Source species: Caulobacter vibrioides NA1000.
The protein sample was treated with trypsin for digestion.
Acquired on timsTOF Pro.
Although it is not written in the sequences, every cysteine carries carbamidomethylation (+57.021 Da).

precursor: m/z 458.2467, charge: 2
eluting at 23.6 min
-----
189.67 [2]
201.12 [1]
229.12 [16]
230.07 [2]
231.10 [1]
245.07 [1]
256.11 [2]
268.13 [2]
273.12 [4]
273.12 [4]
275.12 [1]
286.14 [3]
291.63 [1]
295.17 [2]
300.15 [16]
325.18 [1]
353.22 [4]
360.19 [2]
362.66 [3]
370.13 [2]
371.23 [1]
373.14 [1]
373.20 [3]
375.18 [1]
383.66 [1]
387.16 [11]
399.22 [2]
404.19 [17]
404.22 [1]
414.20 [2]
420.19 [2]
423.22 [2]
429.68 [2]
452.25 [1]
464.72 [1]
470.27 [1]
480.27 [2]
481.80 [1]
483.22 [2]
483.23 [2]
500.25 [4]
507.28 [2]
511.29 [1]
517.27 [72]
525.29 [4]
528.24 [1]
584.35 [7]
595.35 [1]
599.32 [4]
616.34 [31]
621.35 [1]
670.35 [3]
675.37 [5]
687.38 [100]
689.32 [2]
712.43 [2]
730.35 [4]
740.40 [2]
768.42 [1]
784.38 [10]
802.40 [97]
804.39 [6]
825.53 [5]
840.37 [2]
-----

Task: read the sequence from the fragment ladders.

Precursor record: m/z 458.2467 | charge 2+ | neutral mass 914.479 Da.

y series, C-terminal end first, starting from the mass of water plus a proton (19.018):
y ion 404.19: +385.17 = residues left unassigned
y ion 517.27: +113.08 = L/I
y ion 616.34: +99.07 = V
y ion 687.38: +71.04 = A
y ion 802.40: +115.02 = D
From the final y ion to the whole peptide (MH+): 113.09 = L/I

b series | from N-terminus | start H+ (1.007):
b2 229.12: +228.11 = a gap (could be D + L/I, or E + V, or M + P, in either order)
b3 300.15: +71.03 = A
b4 399.22: +99.07 = V

Sequence with mass gaps: LDAVL(385.17 Da). L = Leu or Ile.

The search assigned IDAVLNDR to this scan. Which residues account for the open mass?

385.17 = NDR (calculated 385.171)
Peptide mass: 914.482 Da (calculated).

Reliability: 0.99
Peak assignments: 687.38: y6, 802.40: y7, 517.27: y4, 616.34: y5, 404.19: y3, 300.15: b3, 229.12: b2, 387.16: y3-NH3, 599.32: y5-NH3, 500.25: y4-NH3, 273.12: y2-NH3, 670.35: y6-NH3, 399.22: b4, 201.12: a2